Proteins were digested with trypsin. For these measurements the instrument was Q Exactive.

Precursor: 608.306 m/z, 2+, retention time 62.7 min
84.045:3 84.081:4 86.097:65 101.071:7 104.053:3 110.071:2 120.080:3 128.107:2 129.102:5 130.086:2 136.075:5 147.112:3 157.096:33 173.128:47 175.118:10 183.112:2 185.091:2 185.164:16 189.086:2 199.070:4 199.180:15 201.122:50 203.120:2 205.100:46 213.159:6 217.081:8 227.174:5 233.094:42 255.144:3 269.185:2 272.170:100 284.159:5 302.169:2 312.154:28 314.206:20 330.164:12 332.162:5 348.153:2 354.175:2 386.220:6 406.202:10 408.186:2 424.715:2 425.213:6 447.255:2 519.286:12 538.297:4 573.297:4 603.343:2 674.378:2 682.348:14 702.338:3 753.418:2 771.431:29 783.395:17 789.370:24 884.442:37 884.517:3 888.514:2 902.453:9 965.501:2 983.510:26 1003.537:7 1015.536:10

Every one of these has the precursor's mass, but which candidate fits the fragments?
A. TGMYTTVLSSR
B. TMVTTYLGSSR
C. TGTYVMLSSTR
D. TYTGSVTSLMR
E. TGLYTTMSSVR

Pick B, TMVTTYLGSSR.

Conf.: almost certain
Peak assignments: 175.12 is y1+, 406.20 is y4+, 519.29 is y5+, 682.35 is y6+, 783.40 is y7+, 884.44 is y8+, 983.51 is y9+, 233.09 is b2+, 332.16 is b3+, 965.50 is y9-H2O+, 205.10 is a2+, 284.16 is VTT-H2O internal, 302.17 is VTT internal, 86.10 is immonium L/I, 104.05 is immonium M, 136.08 is immonium Y
Probable co-eluting peptide: TVLISESVDPR (2+), giving 201.12 is b2+, 272.17 is y2+, 314.21 is b3+, 573.30 is y5+, 702.34 is y6+, 789.37 is y7+, 902.45 is y8+, 1015.54 is y9+